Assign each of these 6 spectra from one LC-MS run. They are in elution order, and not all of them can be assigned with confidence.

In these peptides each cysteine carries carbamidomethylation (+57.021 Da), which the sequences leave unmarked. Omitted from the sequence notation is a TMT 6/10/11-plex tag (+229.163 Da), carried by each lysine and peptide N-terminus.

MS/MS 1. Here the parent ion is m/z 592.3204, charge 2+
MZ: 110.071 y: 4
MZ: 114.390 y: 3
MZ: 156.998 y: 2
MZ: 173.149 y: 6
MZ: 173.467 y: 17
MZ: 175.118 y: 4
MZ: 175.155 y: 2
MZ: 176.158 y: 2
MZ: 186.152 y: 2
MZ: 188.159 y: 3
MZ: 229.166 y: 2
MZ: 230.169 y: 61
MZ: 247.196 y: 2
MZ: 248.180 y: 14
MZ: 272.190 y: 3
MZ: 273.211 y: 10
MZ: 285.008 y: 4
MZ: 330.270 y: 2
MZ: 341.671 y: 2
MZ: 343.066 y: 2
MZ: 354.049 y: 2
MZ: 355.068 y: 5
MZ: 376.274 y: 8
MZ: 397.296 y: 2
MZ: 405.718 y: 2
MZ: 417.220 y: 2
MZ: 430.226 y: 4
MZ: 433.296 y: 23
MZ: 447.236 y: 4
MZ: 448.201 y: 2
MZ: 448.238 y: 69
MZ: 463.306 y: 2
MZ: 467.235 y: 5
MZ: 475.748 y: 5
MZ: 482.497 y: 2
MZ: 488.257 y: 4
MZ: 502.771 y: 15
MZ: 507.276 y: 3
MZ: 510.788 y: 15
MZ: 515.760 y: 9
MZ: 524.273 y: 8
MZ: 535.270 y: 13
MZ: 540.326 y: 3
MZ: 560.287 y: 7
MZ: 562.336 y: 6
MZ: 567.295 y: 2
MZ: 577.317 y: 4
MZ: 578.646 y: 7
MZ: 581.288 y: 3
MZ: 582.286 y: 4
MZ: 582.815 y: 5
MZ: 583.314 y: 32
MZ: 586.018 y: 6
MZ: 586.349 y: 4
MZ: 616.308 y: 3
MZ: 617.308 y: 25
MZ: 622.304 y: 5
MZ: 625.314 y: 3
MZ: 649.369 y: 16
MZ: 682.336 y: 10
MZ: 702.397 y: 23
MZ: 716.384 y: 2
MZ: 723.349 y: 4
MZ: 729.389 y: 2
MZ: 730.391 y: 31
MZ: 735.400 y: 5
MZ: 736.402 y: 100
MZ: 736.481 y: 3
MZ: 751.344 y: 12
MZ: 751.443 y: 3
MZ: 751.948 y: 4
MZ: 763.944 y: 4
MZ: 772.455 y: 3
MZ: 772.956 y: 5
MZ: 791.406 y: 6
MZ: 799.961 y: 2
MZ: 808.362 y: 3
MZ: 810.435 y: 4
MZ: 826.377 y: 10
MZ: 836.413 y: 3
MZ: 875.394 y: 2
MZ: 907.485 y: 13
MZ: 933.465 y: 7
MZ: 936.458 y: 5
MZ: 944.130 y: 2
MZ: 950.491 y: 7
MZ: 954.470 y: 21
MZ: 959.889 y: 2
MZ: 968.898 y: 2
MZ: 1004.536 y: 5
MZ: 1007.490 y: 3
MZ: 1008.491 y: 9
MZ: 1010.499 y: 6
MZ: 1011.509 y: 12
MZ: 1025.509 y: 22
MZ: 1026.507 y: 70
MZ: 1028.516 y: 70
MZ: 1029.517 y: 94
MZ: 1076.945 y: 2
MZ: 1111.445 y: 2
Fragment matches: y1 +R at 175.118, y5 at 649.369, y6 +S at 736.402, b2 +MS at 448.238, b3 +S at 535.270, b2-H2O at 430.226, a3 at 507.276, parent-H2O++ at 583.314, tag ion at 230.169
Peptide candidates: {"MSSPYTIR": "tentative"}

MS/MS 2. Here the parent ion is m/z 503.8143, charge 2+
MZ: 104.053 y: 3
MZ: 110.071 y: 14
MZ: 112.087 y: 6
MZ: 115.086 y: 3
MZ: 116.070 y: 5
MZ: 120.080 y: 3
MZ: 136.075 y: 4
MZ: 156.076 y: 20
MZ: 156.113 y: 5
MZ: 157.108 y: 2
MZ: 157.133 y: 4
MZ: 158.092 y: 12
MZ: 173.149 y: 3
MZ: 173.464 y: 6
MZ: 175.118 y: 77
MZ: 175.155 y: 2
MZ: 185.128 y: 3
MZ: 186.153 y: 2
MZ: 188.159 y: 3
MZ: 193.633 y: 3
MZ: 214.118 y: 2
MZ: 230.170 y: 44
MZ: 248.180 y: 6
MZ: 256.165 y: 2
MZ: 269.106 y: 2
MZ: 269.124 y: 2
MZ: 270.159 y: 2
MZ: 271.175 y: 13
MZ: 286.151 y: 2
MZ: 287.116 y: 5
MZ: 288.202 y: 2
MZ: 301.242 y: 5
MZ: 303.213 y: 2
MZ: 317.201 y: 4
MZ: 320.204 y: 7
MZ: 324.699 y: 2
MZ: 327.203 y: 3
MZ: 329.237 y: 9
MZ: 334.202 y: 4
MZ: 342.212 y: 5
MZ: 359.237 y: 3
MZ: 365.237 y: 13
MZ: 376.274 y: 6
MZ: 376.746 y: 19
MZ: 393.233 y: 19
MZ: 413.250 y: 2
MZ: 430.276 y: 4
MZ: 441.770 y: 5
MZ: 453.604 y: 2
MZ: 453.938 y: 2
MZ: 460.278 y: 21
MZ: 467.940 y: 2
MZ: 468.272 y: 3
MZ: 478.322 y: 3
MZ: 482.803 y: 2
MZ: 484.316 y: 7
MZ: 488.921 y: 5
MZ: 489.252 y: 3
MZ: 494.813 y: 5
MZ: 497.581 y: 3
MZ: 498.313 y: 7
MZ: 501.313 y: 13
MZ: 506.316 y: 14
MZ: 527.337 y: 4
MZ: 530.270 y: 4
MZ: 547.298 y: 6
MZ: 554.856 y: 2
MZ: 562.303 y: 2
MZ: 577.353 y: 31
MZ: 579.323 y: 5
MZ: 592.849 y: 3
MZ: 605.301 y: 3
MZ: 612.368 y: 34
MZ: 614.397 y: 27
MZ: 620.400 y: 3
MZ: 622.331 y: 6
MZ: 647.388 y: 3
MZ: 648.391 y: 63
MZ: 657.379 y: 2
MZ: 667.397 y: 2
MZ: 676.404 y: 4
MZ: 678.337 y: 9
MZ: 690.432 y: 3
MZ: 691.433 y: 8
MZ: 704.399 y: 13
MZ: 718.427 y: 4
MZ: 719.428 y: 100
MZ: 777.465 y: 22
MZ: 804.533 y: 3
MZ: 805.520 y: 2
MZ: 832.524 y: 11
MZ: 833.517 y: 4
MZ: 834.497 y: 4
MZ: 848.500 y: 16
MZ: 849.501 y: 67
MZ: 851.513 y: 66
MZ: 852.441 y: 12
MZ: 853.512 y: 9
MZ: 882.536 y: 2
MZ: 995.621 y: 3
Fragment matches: y1 +R at 175.118, y2 +I at 288.202, y3 +A at 359.237, y4 +A at 430.276, y5 +A at 501.313, y6 +L at 614.397, b1 +Y at 393.233, b2 +L at 506.316, b3 +A at 577.353, b4 +A at 648.391, b5 +A at 719.428, y1-H2O at 157.108, y1-NH3 at 158.092, y2-NH3 at 271.175, y3-NH3 at 342.212, y4-NH3 at 413.250, a1 at 365.237, a2 at 478.322, a4 at 620.400, a5 at 691.433, parent-H2O++ at 494.813, int. LA-CO at 157.133, int. LA at 185.128, int. AAA at 214.118, int. LAA at 256.165, int. LAAA at 327.203, immonium R-NH3 at 112.087, immonium Y at 136.075, tag ion at 230.170
Peptide candidates: {"YLAAAIR": "confident"}

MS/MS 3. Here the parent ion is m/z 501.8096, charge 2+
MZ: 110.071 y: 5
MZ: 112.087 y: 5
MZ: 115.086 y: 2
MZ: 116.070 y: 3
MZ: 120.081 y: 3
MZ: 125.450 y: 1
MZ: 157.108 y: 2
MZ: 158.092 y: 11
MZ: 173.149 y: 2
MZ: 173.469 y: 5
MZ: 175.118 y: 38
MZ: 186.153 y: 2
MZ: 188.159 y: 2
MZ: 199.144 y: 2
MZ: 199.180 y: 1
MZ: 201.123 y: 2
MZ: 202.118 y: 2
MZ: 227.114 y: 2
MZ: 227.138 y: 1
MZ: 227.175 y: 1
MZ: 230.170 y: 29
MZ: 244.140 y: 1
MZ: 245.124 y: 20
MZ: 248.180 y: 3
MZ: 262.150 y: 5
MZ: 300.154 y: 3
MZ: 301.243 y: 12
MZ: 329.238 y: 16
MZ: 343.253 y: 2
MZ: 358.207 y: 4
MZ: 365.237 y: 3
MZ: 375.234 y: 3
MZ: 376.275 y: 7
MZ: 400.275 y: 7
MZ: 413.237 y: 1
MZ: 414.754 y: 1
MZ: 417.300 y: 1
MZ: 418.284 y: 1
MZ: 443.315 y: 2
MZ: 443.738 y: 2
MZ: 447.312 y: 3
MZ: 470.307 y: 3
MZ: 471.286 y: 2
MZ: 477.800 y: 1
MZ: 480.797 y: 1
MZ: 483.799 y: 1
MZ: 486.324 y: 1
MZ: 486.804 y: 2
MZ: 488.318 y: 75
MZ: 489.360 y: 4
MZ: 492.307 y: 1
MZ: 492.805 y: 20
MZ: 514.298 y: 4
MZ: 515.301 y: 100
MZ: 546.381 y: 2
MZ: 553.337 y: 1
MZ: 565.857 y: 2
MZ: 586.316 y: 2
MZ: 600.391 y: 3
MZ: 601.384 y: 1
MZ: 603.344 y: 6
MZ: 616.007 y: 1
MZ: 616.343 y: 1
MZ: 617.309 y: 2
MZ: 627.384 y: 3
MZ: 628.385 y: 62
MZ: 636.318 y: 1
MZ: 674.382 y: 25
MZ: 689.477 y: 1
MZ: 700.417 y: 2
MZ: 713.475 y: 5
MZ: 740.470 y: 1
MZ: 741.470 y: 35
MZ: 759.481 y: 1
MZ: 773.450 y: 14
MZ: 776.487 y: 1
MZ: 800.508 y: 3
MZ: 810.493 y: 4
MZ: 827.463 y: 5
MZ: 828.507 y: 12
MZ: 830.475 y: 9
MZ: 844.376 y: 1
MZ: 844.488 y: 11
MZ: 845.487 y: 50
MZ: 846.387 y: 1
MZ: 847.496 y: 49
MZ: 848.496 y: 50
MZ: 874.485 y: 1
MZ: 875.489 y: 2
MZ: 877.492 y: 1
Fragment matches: y1 +R at 175.118, y2 +S at 262.150, y3 +L at 375.234, y4 +L at 488.318, y5 +D at 603.344, y6 +A at 674.382, b1 +V at 329.238, b2 +A at 400.275, b3 +D at 515.301, b4 +L at 628.385, b5 +L at 741.470, b6 +S at 828.507, y1-H2O at 157.108, y1-NH3 at 158.092, y2-H2O at 244.140, y2-NH3 at 245.124, y3-NH3 at 358.207, y4-H2O at 470.307, y4-NH3 at 471.286, y5-NH3 at 586.316, b6-H2O at 810.493, a1 at 301.243, a4 at 600.391, a5 at 713.475, a6 at 800.508, parent-H2O++ at 492.805, int. LL-CO at 199.180, int. LS at 201.123, int. LL at 227.175, int. ADL at 300.154, int. ADLL at 413.237, immonium R-NH3 at 112.087, tag ion at 230.170
Peptide candidates: {"VADLLSR": "confident"}

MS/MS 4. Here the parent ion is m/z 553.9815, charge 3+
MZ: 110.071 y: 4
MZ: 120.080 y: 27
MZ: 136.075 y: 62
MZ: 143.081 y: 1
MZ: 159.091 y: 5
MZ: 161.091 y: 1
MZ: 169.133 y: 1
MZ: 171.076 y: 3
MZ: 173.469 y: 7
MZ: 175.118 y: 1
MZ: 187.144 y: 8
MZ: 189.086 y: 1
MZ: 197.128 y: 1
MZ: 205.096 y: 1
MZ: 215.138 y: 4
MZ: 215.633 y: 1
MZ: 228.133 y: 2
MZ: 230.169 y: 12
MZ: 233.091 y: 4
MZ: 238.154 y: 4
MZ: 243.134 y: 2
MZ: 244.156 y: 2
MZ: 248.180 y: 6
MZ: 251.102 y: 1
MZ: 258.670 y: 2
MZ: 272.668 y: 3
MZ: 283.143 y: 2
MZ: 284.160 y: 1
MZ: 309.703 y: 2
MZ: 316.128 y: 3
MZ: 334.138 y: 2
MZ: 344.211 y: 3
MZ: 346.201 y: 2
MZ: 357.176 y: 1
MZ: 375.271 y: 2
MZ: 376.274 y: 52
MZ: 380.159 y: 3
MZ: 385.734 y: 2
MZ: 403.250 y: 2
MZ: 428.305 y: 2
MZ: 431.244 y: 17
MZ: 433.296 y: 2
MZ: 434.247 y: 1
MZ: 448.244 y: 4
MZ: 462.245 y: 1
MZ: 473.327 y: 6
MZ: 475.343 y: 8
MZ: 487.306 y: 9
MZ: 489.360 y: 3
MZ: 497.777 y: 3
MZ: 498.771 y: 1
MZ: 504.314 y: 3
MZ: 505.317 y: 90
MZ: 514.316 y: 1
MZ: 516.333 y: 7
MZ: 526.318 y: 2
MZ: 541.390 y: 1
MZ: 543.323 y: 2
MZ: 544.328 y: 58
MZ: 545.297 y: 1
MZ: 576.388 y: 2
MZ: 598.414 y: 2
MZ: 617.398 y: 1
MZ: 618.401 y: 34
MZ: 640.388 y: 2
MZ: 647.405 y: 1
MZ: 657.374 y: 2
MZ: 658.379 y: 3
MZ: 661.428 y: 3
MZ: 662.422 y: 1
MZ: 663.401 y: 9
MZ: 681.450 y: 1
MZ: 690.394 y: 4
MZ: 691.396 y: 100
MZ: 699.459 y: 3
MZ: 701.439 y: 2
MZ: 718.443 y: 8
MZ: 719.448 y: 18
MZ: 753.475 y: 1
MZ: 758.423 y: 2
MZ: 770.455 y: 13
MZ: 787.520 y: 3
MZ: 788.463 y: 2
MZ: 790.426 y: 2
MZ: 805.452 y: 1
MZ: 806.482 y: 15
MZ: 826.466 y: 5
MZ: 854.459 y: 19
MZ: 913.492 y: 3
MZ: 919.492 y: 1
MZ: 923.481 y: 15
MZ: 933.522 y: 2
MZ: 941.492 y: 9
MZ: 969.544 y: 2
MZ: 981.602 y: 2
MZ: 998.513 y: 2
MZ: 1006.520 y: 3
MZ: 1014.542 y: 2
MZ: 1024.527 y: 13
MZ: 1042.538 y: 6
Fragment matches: y1 +K at 376.274, y2 +E at 505.317, y3 +L at 618.401, y3++ at 309.703, y4 +T at 719.448, y5 +S at 806.482, y6 +Y at 969.544, b1 +N at 344.211, b2 +S at 431.244, b3 +L at 544.328, b4 +F at 691.396, b5 +Y at 854.459, b6 +S at 941.492, b7 +T at 1042.538, y2-H2O at 487.306, y2-H2O++ at 244.156, y4-H2O at 701.439, y5-H2O at 788.463, b3-H2O at 526.318, b6-H2O at 923.481, b7-H2O at 1024.527, a2 at 403.250, a3 at 516.333, a4 at 663.401, a5 at 826.466, a6 at 913.492, a7 at 1014.542, int. ST-CO at 161.091, int. ST-H2O at 171.076, int. TL-CO at 187.144, int. ST at 189.086, int. TL-H2O at 197.128, int. TL at 215.138, int. YS-H2O at 233.091, int. LE at 243.134, int. YS at 251.102, immonium F at 120.080, immonium Y at 136.075, tag ion at 230.169
Peptide candidates: {"NSLFYSTLEK": "confident"}

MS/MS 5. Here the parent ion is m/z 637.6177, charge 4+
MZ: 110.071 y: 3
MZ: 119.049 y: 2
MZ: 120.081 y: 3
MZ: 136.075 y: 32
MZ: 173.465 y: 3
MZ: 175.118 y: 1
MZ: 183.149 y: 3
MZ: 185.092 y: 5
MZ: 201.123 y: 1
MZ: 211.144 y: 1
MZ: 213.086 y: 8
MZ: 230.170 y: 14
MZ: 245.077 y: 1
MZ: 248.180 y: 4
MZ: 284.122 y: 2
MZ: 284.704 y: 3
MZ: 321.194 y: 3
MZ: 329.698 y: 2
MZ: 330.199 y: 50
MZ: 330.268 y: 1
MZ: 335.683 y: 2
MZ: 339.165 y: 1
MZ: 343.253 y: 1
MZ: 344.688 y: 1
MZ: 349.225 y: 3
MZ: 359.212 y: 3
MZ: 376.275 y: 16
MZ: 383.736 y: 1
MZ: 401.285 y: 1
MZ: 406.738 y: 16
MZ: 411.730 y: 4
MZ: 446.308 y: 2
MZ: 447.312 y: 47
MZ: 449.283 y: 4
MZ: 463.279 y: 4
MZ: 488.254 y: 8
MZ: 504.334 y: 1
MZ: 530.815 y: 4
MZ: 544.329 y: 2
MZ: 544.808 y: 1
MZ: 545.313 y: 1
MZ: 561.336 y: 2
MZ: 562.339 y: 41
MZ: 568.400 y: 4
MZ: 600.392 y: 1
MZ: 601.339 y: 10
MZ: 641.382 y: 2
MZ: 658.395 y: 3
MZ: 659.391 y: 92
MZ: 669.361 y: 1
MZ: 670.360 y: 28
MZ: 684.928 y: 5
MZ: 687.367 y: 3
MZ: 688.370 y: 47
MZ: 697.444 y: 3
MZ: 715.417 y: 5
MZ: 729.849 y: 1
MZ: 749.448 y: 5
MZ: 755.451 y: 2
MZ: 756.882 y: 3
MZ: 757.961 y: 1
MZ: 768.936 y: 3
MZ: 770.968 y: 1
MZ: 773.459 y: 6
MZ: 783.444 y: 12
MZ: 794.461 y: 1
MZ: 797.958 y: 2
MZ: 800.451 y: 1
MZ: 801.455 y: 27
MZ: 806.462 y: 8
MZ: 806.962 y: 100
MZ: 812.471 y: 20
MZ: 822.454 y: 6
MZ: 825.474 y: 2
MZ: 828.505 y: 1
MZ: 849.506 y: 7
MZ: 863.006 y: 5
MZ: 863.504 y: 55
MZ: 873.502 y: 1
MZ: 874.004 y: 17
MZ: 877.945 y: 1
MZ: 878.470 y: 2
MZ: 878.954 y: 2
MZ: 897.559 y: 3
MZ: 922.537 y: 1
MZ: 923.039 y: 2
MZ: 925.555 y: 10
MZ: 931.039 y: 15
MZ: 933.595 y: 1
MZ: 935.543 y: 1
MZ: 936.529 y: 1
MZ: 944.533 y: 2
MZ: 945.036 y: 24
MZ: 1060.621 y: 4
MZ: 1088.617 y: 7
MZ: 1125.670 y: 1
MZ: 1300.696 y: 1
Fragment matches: y1 +K at 376.275, y2 +A at 447.312, y3 +D at 562.339, y4 +P at 659.391, y4++ at 330.199, y5 +Y at 822.454, y5++ at 411.730, y6 +L at 935.543, y9++ +KED at 768.936, y10++ +L at 825.474, y11++ +P at 874.004, b1 +E at 359.212, b2 +E at 488.254, b3 +L at 601.339, b4 +S at 688.370, b5 +I at 801.455, b8++ +PLK at 684.928, b9++ +E at 749.448, b10++ +D at 806.962, b11++ +L at 863.504, b12++ +Y at 945.036, y3-H2O at 544.329, y3-NH3 at 545.313, y4-H2O at 641.382, y4-H2O++ at 321.194, b4-H2O at 670.360, b5-H2O at 783.444, b10-H2O++ at 797.958, b12-NH3++ at 936.529, a5 at 773.459, int. IP-CO at 183.149, int. PD-CO at 185.092, int. LS at 201.123, int. IP at 211.144, int. PD at 213.086, int. ED at 245.077, int. PDA at 284.122, int. PLK at 568.400, int. LKE at 600.392, int. PLKE at 697.444, int. LKED at 715.417, int. PLKED at 812.471, int. PLKEDL at 925.555, immonium Y at 136.075, tag ion at 230.170
Peptide candidates: {"EELSIPLKEDLYPDAK": "confident"}

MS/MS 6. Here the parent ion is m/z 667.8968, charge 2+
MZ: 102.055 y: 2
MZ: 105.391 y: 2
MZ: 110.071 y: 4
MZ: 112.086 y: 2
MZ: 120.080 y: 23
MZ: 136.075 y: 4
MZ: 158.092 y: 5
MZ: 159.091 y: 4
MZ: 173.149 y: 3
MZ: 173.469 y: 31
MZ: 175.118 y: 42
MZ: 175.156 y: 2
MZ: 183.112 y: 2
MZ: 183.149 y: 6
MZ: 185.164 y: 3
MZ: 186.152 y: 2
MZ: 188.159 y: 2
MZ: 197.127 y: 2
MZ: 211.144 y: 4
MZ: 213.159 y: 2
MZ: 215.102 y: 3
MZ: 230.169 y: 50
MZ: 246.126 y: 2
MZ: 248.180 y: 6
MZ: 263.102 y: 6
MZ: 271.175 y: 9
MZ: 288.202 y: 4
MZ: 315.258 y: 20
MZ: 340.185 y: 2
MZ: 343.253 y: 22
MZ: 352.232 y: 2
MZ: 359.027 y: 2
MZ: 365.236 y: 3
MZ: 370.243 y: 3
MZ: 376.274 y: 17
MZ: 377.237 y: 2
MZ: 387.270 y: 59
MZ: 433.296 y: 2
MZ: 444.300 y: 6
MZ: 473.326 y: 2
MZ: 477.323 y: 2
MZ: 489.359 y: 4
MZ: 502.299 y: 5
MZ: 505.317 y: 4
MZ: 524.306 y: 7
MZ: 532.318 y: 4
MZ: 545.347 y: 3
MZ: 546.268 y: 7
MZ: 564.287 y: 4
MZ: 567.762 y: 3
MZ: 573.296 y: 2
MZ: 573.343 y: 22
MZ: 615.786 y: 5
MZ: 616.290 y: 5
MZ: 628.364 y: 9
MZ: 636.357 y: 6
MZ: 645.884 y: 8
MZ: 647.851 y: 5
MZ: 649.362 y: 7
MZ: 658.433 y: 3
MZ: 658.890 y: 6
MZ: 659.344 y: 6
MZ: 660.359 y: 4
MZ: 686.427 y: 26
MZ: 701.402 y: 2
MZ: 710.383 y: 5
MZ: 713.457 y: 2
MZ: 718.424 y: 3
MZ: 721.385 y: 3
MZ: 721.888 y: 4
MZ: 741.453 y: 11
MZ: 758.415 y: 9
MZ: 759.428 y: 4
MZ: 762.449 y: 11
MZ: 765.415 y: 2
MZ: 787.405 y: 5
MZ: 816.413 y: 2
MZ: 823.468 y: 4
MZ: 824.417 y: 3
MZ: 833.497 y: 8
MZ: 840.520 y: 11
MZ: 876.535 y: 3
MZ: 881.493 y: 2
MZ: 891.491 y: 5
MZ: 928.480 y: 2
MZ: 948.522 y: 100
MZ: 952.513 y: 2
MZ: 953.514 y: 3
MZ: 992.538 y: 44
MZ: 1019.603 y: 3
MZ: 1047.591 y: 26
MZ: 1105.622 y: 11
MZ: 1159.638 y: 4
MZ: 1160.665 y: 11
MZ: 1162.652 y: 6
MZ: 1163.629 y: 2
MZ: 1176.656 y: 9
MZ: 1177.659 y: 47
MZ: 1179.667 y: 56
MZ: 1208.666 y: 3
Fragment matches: y1 +R at 175.118, y2 +I at 288.202, y3 +V at 387.270, y4 +D at 502.299, y5 +F at 649.362, y6 +L at 762.449, y7 +E at 891.491, y8 +T at 992.538, b1 +I at 343.253, b2 +T at 444.300, b3 +E at 573.343, b4 +L at 686.427, b5 +F at 833.497, b6 +D at 948.522, b7 +V at 1047.591, b8 +I at 1160.665, y1-NH3 at 158.092, y2-NH3 at 271.175, y3-NH3 at 370.243, a1 at 315.258, a3 at 545.347, a4 at 658.433, parent-H2O++ at 658.890, int. VI-CO at 185.164, int. VI at 213.159, int. DV at 215.102, int. FD at 263.102, immonium E at 102.055, immonium R-NH3 at 112.086, immonium F at 120.080, tag ion at 230.169
Peptide candidates: {"ITELFDVIR": "confident"}

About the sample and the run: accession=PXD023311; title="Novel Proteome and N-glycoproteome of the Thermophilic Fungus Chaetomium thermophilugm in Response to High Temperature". The material is from Thermochaetoides thermophila. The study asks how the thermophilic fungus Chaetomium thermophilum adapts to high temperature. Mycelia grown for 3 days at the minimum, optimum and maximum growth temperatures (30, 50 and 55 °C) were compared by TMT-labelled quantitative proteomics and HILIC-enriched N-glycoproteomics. Sample conditions: strain: CGMCC 3.17990; material: mycelium; medium: CCM medium; time: 3 days growth; temperature: 30, 50 and 55 °C mixed in one TMT set; fraction: 14. Digestion protease: trypsin. Measured on Q Exactive Plus (HCD).